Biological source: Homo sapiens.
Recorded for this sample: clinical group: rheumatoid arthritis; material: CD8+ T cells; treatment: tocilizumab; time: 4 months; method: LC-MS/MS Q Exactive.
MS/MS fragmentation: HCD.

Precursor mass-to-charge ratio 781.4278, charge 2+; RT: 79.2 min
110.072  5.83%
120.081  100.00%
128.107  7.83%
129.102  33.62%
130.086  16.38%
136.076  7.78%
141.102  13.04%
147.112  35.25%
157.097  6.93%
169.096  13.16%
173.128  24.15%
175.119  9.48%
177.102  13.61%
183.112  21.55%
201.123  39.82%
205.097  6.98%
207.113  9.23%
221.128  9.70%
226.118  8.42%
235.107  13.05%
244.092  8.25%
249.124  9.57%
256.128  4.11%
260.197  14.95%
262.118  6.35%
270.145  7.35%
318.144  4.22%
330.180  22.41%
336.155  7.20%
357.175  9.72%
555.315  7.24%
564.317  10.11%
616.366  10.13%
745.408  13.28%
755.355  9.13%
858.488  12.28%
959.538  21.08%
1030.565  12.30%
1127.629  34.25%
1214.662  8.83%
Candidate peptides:
- VTFSPATIENELIK, 99%
Mods: none
Calculated mass: 1560.8399 Da
Bonds covered: 9 of 13
Source protein: Mesencephalic astrocyte-derived neurotrophic factor (MANF, P55145)
Position in protein: 49-62
Organism: Homo sapiens
Ion assignments:
| m/z | ion |
|---|---|
| 120.081 | imm F |
| 129.102 | y1-H2O |
| 130.086 | y1-NH3 |
| 141.102 | internal-PA-CO |
| 147.112 | y1 |
| 169.096 | internal-PA |
| 173.128 | a2 |
| 183.112 | b2-H2O |
| 201.123 | b2 |
| 207.113 | internal-FS-CO |
| 221.128 | internal-TF-CO |
| 235.107 | internal-FS |
| 244.092 | internal-EN |
| 249.124 | internal-TF |
| 256.128 | internal-SPA |
| 260.197 | y2 |
| 270.145 | internal-PAT |
| 318.144 | internal-TFS-H2O |
| 330.180 | b3-H2O |
| 336.155 | internal-TFS |
| 357.175 | internal-IEN |
| 555.315 | y10-H2O++ |
| 564.317 | y10++ |
| 616.366 | y5 |
| 745.408 | y6 |
| 858.488 | y7 |
| 959.538 | y8 |
| 1127.629 | y10 |
| 1214.662 | y11 |